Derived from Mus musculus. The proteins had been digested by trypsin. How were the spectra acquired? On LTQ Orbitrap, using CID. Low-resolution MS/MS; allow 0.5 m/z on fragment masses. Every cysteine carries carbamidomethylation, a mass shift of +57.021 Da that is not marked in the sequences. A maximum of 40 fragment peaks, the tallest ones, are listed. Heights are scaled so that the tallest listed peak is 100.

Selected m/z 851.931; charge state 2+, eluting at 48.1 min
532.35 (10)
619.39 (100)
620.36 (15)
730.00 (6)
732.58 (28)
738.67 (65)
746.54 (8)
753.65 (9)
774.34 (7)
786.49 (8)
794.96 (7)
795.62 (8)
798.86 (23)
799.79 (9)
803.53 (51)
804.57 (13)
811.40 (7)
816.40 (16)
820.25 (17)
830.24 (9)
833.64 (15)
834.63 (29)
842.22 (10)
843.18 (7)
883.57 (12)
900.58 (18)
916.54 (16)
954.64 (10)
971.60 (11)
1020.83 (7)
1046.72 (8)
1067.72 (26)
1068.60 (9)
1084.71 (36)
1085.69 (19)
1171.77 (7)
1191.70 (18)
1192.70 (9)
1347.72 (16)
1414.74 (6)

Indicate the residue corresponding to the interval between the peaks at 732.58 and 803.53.
That is a gap of 70.95, so it matches alanine (A) (residue mass 71.04).

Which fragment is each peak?
m/z 532.35: y4
m/z 619.39: y5
m/z 732.58: y6
m/z 803.53: y7
m/z 916.54: y8
m/z 1191.70: y10
m/z 1347.72: y12
m/z 738.67: y14(2+)
m/z 794.96: y15(2+)
m/z 900.58: b9
m/z 971.60: b10
m/z 1084.71: b11
m/z 1171.77: b12
m/z 1414.74: b14
m/z 786.49: y7-NH3
m/z 883.57: b9-NH3
m/z 954.64: b10-NH3
m/z 1067.72: b11-NH3
m/z 620.36: y5 isotope
m/z 804.57: y7 isotope
m/z 1068.60: b11-NH3 isotope
m/z 1085.69: b11 isotope
m/z 1192.70: y10 isotope

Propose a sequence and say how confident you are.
{"NIGAGVM(ox)QIAISQDNR": 0.99}

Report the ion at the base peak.
Assignment for m/z 619.39: y5, i.e. the last 5 residues (SQDNR), charge 1+.